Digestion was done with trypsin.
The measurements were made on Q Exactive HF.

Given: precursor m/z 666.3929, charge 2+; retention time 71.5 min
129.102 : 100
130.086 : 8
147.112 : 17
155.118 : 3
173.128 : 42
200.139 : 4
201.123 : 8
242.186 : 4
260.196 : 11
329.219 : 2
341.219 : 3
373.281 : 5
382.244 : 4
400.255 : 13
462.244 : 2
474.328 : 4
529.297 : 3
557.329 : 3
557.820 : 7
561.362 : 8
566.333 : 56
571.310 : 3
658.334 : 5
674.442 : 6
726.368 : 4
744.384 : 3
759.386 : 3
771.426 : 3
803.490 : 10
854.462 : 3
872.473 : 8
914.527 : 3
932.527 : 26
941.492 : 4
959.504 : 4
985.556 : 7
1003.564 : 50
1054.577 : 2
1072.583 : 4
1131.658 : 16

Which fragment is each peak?
| m/z | ion |
|---|---|
| 147.112 | y1 +K |
| 260.196 | y2 +I |
| 373.281 | y3 +L |
| 474.328 | y4 +T |
| 561.362 | y5 +S |
| 674.442 | y6 +I |
| 803.490 | y7 +E |
| 932.527 | y8 +E |
| 1003.564 | y9 +A |
| 1131.658 | y10 +K |
| 566.333 | y10²⁺ |
| 201.123 | b2 +SI |
| 329.219 | b3 +K |
| 400.255 | b4 +A |
| 529.297 | b5 +E |
| 658.334 | b6 +E |
| 771.426 | b7 +I |
| 959.504 | b9 +ST |
| 1072.583 | b10 +L |
| 129.102 | y1-H2O |
| 130.086 | y1-NH3 |
| 242.186 | y2-H2O |
| 914.527 | y8-H2O |
| 985.556 | y9-H2O |
| 557.329 | y10-H2O²⁺ |
| 557.820 | y10-NH3²⁺ |
| 382.244 | b4-H2O |
| 941.492 | b9-H2O |
| 1054.577 | b10-H2O |
| 173.128 | a2 |
| 200.139 | int(KA) |

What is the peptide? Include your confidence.
SIKAEEISTLIK - 0.99